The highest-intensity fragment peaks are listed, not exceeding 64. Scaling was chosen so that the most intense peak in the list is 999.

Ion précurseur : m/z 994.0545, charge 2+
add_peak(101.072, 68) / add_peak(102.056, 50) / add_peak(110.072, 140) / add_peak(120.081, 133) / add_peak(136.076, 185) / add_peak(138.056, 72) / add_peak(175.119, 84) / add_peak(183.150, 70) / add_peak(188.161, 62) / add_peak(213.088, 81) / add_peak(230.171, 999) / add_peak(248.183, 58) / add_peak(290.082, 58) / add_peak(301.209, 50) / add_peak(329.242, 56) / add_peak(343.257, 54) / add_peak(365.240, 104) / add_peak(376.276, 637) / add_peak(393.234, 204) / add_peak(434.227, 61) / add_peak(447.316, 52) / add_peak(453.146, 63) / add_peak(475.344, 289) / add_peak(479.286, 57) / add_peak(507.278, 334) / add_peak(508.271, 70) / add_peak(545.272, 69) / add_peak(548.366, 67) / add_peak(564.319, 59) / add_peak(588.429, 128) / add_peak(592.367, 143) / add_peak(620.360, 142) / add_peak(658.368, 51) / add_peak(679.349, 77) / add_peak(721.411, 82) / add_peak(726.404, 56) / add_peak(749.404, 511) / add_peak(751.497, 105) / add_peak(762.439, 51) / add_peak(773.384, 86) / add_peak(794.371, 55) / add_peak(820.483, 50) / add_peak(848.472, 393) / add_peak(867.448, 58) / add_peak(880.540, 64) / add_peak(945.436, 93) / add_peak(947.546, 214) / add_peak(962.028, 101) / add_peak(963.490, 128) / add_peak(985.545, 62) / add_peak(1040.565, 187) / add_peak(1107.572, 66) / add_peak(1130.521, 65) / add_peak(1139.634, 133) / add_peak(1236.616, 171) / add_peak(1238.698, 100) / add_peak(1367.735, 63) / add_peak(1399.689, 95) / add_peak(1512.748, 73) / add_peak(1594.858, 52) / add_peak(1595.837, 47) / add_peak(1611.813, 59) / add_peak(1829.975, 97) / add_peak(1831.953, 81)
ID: (tmt)-YNIEVVC(cam)EYIVK(tmt)
Confidence in the match: 0.99
Not ruled out: none
Formula: C86[13C]8H149N17[15N]2O25S | Explained intensity: 69% | Bonds covered: 11 of 11
Assignments:
376.276 y1 +K(tmt)
475.344 y2 +V
588.429 y3 +I
751.497 y4 +Y
880.540 y5 +E
1040.565 y6 +C(cam)
1139.634 y7 +V
1238.698 y8 +V
1367.735 y9 +E
393.234 b1 +(tmt)-Y
507.278 b2 +N
620.360 b3 +I
749.404 b4 +E
848.472 b5 +V
947.546 b6 +V
1107.572 b7 +C(cam)
1236.616 b8 +E
1399.689 b9 +Y
365.240 a1
479.286 a2
592.367 a3
721.411 a4
820.483 a5
985.545 parent-NH3++
290.082 internal C(cam)E
453.146 internal C(cam)EY
102.056 E immonium
136.076 Y immonium
230.171 cleaved tag

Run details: Species sampled: Homo sapiens. Quantitative proteomics comparing synovial tissue from rheumatoid arthritis and osteoarthritis patients undergoing joint replacement. Patient samples were pooled into three groups per disease, TMT-labelled, combined into one multiplex and fractionated by high pH reversed phase; each run is one fraction of the mixed sample. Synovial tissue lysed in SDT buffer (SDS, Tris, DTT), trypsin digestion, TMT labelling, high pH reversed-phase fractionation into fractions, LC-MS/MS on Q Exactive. Sample conditions: run type: fraction series; material: synovial tissue; mixed groups: rheumatoid arthritis pools and osteoarthritis pools; extract: high pH reversed-phase peptide fraction. Digestion of the proteins employed trypsin. Mass spectrometer Q Exactive, fragmentation HCD.